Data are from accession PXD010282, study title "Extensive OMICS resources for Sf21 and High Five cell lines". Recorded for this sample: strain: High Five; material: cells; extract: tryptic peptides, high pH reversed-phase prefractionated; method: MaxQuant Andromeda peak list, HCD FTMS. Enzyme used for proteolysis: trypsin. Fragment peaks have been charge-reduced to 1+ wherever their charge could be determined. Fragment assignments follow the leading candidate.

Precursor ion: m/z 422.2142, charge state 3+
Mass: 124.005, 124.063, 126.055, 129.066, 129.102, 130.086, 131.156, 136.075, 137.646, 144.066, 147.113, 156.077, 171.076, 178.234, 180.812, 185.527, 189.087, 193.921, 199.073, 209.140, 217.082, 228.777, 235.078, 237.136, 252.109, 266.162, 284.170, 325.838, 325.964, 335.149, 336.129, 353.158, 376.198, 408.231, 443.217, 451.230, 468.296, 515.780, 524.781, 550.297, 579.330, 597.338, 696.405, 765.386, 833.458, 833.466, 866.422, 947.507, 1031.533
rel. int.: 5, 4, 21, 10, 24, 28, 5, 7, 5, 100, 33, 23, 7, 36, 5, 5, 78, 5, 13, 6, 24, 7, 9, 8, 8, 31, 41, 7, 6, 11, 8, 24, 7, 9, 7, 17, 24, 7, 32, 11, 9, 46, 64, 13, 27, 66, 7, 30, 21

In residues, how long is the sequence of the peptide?
11 residues.

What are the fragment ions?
[(147.113, "y1"), (284.170, "y2"), (468.296, "y4"), (597.338, "y5"), (696.405, "y6"), (833.466, "y7"), (947.507, "y8"), (524.781, "y9 2+"), (217.082, "b2"), (129.102, "y1-H2O"), (130.086, "y1-NH3"), (266.162, "y2-H2O"), (579.330, "y5-H2O"), (408.231, "y7-H2O 2+"), (1031.533, "y9-NH3"), (515.780, "y9-H2O 2+"), (199.073, "b2-H2O"), (189.087, "a2"), (209.140, "int HV-CO"), (237.136, "int HV"), (252.109, "int NH"), (335.149, "int TNH-H2O"), (353.158, "int TNH"), (451.230, "int EALH")]

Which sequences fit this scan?
1) DTTNHVEALHK: 0.99

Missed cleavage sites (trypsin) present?
The peptide contains none.

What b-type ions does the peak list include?
b2.

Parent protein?
Tudor domain-containing protein 7 (LOC113496904, A0A7E5VUS5, Trichoplusia ni), residues 843 to 853.

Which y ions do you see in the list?
y1, y2, y4, y5, y6, y7, y8 and y9.